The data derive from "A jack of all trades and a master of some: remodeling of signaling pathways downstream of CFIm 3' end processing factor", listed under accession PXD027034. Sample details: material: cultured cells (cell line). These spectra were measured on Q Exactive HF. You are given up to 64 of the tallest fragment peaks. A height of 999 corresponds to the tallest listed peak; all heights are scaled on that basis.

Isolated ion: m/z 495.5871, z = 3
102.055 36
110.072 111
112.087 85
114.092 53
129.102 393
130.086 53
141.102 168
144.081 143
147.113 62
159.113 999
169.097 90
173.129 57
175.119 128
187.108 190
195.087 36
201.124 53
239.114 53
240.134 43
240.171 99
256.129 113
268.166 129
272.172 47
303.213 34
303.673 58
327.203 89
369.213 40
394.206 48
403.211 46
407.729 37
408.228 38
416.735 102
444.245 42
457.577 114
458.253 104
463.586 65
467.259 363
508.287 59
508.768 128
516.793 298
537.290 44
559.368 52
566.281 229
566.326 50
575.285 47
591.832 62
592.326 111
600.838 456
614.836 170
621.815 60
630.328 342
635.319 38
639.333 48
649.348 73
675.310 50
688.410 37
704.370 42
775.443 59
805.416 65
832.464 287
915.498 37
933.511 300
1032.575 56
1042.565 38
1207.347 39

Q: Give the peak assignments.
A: y1 +K at 147.113 | y2 +R at 303.213 | y4 +QK at 559.368 | y5 +E at 688.410 | y6 +S at 775.443 | y7 +G at 832.464 | y7 2+ at 416.735 | y8 +T at 933.511 | y8 2+ at 467.259 | y9 +V at 1032.575 | y9 2+ at 516.793 | y10 2+ +V at 566.326 | b2 +SV at 187.108 | y1-H2O at 129.102 | y1-NH3 at 130.086 | y7-H2O 2+ at 407.729 | y8-H2O at 915.498 | y8-H2O 2+ at 458.253 | y11-H3PO4 2+ at 600.838 | b2-H2O at 169.097 | b3-H3PO4 at 256.129 | a2 at 159.113 | int. VT-CO at 173.129 | int. VT at 201.124 | immonium E at 102.055 | immonium R-NH3 at 112.087 | y7-H2O 2+ 13C at 408.228

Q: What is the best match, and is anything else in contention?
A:
  SVS(ph)VVTGSEQKRK, very strong